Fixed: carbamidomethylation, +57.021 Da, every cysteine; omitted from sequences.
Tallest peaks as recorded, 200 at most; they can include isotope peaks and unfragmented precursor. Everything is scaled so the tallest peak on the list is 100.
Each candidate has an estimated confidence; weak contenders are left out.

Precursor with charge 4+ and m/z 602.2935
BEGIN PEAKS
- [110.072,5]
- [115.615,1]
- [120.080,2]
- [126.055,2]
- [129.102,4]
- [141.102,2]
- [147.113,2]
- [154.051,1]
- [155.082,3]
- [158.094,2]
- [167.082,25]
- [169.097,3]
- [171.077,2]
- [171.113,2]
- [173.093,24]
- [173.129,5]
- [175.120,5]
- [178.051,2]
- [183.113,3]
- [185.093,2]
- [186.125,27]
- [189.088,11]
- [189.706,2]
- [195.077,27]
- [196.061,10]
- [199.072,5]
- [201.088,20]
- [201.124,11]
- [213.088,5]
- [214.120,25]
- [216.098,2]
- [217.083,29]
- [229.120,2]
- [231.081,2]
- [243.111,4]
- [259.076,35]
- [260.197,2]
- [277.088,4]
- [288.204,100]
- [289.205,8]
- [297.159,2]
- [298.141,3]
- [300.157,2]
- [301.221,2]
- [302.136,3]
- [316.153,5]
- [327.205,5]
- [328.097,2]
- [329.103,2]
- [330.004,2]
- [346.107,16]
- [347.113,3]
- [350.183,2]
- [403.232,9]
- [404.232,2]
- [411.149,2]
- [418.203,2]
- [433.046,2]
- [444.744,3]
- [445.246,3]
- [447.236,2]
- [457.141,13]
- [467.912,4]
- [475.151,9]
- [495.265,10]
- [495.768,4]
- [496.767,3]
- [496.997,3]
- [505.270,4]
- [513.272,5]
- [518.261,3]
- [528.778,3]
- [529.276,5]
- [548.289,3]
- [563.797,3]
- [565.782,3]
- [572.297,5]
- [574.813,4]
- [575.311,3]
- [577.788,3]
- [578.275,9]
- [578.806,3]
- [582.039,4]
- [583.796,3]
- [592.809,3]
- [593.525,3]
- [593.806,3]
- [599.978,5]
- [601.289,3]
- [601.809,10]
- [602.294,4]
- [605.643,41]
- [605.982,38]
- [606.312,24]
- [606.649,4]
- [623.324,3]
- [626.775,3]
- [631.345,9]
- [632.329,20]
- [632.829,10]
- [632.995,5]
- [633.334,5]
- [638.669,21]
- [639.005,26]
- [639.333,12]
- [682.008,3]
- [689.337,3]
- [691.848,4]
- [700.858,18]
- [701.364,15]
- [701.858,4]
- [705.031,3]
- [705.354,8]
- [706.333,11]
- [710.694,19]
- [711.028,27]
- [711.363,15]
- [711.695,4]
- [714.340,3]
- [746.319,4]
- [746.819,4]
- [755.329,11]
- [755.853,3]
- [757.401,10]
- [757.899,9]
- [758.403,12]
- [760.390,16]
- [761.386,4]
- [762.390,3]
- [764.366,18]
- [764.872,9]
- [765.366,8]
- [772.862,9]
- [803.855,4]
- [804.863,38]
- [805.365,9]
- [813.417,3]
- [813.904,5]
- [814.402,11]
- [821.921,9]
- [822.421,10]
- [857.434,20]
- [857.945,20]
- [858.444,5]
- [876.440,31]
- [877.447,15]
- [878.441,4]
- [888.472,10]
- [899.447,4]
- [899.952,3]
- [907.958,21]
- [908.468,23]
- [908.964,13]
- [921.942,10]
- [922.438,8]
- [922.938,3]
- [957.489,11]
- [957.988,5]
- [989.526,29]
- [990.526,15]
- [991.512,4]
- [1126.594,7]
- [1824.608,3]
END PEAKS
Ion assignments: 175.120 is y1 +R; 288.204 is y2 +L; 403.232 is y3 +D; 518.261 is y4 +D; 631.345 is y5 +L; 760.390 is y6 +E; 888.472 is y7 +K; 444.744 is y7(2+); 513.272 is y8(2+) +H; 1126.594 is y9 +T; 563.797 is y9(2+); 632.329 is y10(2+) +H; 700.858 is y11(2+) +H; 757.401 is y12(2+) +L; 505.270 is y12(3+); 821.921 is y13(2+) +E; 548.289 is y13(3+); 857.434 is y14(2+) +A; 907.958 is y15(2+) +T; 605.643 is y15(3+); 957.489 is y16(2+) +V; 638.669 is y16(3+); 710.694 is y18(3+) +SE; 277.088 is b2 +EM[Oxidation]; 158.094 is y1-NH3; 623.324 is y10-H2O(2+); 691.848 is y11-H2O(2+); 813.417 is y13-NH3(2+); 899.447 is y15-NH3(2+); 213.088 is b2-CH4SO; 259.076 is b2-H2O; 346.107 is b3-H2O; 475.151 is b4-H2O; 602.294 is parent(4+); 155.082 is int(TA-H2O); 173.093 is int(TA); 173.129 is int(VT-CO); 183.113 is int(VT-H2O); 189.088 is int(SE-CO); 199.072 is int(SE-H2O); 201.088 is int(AE); 201.124 is int(VT); 217.083 is int(SE); 229.120 is int(EV); 298.141 is int(SEV-H2O); 302.136 is int(TAE); 316.153 is int(SEV); 110.072 is imm(H); 289.205 is y2+i; 347.113 is b3-H2O+i; 404.232 is y3+i; 445.246 is y7(2+)+i; 605.982 is y15(3+)+i; 606.312 is y15(3+)+2i; 606.649 is y15(3+)+3i; 632.829 is y10(2+)+i; 633.334 is y10(2+)+2i; 639.005 is y16(3+)+i; 639.333 is y16(3+)+2i; 701.364 is y11(2+)+i; 711.028 is y18(3+)+i; 711.363 is y18(3+)+2i; 711.695 is y18(3+)+3i; 757.899 is y12(2+)+i; 758.403 is y12(2+)+2i; 761.386 is y6+i; 762.390 is y6+2i; 822.421 is y13(2+)+i; 899.952 is y15-NH3(2+)+i; 957.988 is y16(2+)+i
Best candidate: EM[Oxidation]SEVTAELHHTHKELDDLR (very high)
Mods: oxidation on M2; Formula: C100H160N30O37S; Precursor error: +7.0 ppm; Protein match: Centrosomal protein of 72 kDa (CEP72, Q9P209); Precursor neutral mass: 2405.145 Da; Residues whose order the peaks leave open: E1-M2, S3-E4

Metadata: The sample material stems from Homo sapiens. Protease for the digest: trypsin. The fragmentation method was HCD.